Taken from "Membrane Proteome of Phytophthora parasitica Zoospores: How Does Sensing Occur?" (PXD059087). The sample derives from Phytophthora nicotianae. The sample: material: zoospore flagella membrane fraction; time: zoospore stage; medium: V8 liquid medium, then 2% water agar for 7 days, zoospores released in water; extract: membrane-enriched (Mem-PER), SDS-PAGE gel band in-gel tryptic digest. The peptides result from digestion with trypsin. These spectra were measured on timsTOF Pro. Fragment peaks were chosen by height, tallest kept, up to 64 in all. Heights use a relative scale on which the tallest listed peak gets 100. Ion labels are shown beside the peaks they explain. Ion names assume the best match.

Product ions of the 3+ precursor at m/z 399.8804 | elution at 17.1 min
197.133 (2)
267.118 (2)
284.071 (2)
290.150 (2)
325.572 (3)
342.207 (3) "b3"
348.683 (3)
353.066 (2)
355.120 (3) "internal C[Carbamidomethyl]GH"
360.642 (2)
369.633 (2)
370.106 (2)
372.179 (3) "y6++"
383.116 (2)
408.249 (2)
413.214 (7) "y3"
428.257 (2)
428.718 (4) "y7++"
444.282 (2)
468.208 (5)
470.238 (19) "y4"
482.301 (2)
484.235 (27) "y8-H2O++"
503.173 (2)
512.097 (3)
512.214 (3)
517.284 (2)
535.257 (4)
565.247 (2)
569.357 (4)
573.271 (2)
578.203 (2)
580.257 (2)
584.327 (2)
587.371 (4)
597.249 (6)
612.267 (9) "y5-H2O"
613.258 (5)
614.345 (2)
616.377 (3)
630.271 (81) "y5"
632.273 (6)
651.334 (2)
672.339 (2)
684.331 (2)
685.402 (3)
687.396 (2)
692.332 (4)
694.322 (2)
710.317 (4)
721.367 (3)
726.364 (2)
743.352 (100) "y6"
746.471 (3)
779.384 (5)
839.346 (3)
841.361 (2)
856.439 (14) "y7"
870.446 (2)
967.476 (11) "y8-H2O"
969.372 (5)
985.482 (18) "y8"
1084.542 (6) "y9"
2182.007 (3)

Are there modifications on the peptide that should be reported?
Yes, list carbamidomethylation on C6.

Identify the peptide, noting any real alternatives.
{"LVELLC[Carbamidomethyl]GHEK": "99%"}

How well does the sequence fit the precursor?
With a calculated m/z of 399.8814, the error comes to -2.5 ppm.

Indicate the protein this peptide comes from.
DJ-1/PfpI domain-containing protein (L914_14077, W2MWI6), residues 188 to 197 (not unique: other genes encoding it, 3).

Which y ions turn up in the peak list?
y3, y4, y5, y6, y7, y8 and y9.

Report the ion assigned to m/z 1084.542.
The peak at m/z 1084.542 is assigned to y9, which represents the last 9 residues (VELLCGHEK), charge 1+.